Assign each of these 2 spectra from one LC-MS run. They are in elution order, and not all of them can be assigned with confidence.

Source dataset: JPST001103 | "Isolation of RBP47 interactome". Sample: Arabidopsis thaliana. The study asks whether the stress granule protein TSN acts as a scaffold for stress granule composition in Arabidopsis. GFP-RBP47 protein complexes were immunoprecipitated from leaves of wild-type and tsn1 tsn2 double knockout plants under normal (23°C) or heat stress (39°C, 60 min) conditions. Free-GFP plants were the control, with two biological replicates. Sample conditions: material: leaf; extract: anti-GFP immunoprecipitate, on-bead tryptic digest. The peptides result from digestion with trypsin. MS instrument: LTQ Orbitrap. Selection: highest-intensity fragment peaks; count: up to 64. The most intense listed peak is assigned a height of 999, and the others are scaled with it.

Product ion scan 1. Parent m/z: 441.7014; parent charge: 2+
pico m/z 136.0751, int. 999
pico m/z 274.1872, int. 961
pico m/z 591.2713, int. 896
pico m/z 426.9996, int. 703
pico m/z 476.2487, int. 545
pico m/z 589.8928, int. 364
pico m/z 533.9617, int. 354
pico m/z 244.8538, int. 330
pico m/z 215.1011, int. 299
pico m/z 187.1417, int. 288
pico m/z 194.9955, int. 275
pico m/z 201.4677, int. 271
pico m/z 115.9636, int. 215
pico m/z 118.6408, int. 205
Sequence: AGYDSDVR, probability 85% / something else, probability 15%
Precursor mass error: +0.4 ppm | Share of listed intensity explained: 55%
Labelled peaks: 136.0751 = immonium Y; 215.1011 = DV internal; 274.1872 = y2; 476.2487 = y4; 591.2713 = y5

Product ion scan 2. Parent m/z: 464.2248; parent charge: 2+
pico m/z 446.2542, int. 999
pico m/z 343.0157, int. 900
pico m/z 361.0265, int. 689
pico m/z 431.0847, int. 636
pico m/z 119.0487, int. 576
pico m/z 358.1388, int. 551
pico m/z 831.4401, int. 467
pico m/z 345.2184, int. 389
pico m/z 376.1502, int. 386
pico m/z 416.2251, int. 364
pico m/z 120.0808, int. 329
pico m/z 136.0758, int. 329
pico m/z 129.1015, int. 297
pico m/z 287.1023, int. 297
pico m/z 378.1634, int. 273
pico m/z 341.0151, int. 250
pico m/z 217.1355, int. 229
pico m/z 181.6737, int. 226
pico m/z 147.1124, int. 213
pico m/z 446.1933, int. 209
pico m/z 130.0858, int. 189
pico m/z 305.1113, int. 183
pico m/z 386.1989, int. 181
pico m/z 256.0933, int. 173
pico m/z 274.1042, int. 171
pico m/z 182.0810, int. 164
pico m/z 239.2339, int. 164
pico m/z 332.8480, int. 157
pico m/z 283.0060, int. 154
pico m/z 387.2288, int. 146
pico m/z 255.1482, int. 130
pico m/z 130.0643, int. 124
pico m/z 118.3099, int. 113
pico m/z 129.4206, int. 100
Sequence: unknown